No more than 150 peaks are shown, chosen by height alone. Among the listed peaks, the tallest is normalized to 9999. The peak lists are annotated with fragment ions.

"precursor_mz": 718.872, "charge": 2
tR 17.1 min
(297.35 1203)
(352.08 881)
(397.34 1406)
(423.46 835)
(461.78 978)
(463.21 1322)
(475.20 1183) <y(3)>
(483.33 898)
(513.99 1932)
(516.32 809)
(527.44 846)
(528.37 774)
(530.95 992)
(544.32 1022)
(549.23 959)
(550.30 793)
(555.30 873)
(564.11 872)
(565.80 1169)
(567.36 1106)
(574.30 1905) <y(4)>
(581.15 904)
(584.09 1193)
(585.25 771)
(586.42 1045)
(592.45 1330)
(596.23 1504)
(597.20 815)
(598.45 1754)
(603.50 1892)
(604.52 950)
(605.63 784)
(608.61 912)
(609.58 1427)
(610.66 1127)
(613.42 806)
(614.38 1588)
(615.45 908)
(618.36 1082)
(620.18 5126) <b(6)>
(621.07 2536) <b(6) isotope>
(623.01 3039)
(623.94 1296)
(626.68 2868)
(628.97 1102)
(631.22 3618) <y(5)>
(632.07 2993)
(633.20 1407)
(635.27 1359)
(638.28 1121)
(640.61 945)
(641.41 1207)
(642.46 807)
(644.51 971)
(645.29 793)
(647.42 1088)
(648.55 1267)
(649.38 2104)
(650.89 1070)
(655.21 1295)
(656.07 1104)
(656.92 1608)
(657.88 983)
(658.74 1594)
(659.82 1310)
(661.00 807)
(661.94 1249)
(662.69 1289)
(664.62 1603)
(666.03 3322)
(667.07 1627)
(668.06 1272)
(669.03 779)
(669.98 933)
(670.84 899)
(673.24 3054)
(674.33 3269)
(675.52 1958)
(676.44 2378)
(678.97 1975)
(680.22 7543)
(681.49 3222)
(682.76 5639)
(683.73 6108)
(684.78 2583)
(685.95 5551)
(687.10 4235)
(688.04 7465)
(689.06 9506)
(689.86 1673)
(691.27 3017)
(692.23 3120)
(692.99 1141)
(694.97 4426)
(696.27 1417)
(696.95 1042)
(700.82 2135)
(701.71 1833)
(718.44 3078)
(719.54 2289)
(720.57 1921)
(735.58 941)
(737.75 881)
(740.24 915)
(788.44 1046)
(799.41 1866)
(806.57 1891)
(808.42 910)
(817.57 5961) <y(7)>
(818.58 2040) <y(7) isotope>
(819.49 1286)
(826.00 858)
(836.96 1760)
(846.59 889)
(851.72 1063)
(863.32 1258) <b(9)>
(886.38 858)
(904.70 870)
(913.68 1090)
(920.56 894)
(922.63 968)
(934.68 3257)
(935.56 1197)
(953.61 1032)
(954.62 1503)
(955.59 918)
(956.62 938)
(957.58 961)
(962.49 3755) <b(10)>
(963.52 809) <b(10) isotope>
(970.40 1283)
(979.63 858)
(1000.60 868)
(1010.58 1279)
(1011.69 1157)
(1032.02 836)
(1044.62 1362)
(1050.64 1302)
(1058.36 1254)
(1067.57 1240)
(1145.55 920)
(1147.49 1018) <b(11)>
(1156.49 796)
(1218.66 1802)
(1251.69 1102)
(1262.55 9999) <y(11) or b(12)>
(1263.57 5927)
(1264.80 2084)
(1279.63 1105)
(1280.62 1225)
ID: SSTTSRVSGVK[+57.0215]DR [more likely than not, 80%]; else SSTTSRVSGVKD[+57.0215]R [less likely, 10%]
The site of the modification is ambiguous.
Protein match: Polyhydroxyalkanoate granule-associated protein GA2 (PP_5007, Q88D21)
Protein's organism: Pseudomonas putida

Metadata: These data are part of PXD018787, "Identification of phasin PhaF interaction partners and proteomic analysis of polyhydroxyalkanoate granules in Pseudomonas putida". Sample organism: Pseudomonas putida KT2440. The sample: strain: KT2440; material: soluble cell lysate, Ni-Sepharose eluate; treatment: His6-PhaF bait pull-down; medium: M63 nitrogen-limited minimal medium with 15 mM sodium octanoate; time: 24 hours; extract: Ni-Sepharose affinity elution. Protein cleavage by trypsin. Precursors were fragmented using CID; instrument: LTQ Orbitrap Velos. Fragment masses are of low resolution, good to about 0.5 m/z.